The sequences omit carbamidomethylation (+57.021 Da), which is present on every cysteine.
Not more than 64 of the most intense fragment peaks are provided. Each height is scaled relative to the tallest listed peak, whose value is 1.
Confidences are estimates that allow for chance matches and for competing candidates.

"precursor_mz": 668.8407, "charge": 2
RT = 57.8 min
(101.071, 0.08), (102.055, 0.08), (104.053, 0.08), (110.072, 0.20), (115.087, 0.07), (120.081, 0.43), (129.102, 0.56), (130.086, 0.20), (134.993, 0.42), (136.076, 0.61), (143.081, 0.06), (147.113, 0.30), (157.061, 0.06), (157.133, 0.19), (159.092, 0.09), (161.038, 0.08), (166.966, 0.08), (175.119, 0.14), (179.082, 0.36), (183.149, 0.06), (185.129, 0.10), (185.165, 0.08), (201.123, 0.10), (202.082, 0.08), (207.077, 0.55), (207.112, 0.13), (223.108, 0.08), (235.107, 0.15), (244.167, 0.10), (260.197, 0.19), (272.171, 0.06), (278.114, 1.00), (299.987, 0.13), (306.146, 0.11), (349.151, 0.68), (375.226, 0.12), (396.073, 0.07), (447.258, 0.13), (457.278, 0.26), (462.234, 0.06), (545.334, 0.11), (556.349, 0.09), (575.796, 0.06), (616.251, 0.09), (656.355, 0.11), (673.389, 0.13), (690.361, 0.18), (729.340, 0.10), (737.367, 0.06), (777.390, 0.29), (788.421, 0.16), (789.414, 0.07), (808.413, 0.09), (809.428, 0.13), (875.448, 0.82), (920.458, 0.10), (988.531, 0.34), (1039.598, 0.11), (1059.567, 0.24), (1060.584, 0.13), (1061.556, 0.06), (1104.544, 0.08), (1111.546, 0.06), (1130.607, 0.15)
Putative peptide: (carb)-YAALSDQGLDIK
ID confidence: 99%
Modified residues: carbamylation on the N-terminus
Chemical formula: C58H93N15O21
Precursor mass error: -0.1 ppm
Intensity explained: 59%
Species: Homo sapiens
Residues whose order the peaks leave open: G8-L9
Matched peaks:
(101.071, 0.08) [imm(Q)], (102.055, 0.08) [?], (104.053, 0.08) [?], (110.072, 0.20) [?], (115.087, 0.07) [int AA-CO], (120.081, 0.43) [?], (129.102, 0.56) [y1-H2O+], (130.086, 0.20) [y1-NH3+], (134.993, 0.42) [?], (136.076, 0.61) [imm(Y)], (143.081, 0.06) [int AA], (147.113, 0.30) [y1+], (157.061, 0.06) [?], (157.133, 0.19) [int AL-CO], (159.092, 0.09) [?], (161.038, 0.08) [?], (166.966, 0.08) [?], (175.119, 0.14) [?], (179.082, 0.36) [a1+], (183.149, 0.06) [?], (185.129, 0.10) [int AL], (185.165, 0.08) [?], (201.123, 0.10) [int LS], (202.082, 0.08) [?], (207.077, 0.55) [b1+], (207.112, 0.13) [?], (223.108, 0.08) [?], (235.107, 0.15) [?], (244.167, 0.10) [?], (260.197, 0.19) [y2+], (272.171, 0.06) [?], (278.114, 1.00) [b2+], (299.987, 0.13) [?], (306.146, 0.11) [?], (349.151, 0.68) [b3+], (375.226, 0.12) [y3+], (396.073, 0.07) [?], (447.258, 0.13) [?], (457.278, 0.26) [?], (462.234, 0.06) [b4+], (545.334, 0.11) [y5+], (556.349, 0.09) [?], (575.796, 0.06) [?], (616.251, 0.09) [?], (656.355, 0.11) [?], (673.389, 0.13) [y6+], (690.361, 0.18) [?], (729.340, 0.10) [?], (737.367, 0.06) [?], (777.390, 0.29) [?], (788.421, 0.16) [y7+], (789.414, 0.07) [?], (808.413, 0.09) [?], (809.428, 0.13) [?], (875.448, 0.82) [y8+], (920.458, 0.10) [?], (988.531, 0.34) [y9+], (1039.598, 0.11) [?], (1059.567, 0.24) [y10+], (1060.584, 0.13) [?], (1061.556, 0.06) [?], (1104.544, 0.08) [?], (1111.546, 0.06) [?], (1130.607, 0.15) [y11+]

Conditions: The sample was prepared from Homo sapiens. Experimental condition: run type: fraction series; material: ureter tissue; clinical group: healthy; extract: whole tissue protein extract, OFFGel isoelectric focusing prefractionation, tryptic digest; method: Q Exactive, 120 min reversed-phase gradient, DDA; fraction: OFFGel fraction 6. The protease used was trypsin. Fragmentation was carried out by HCD.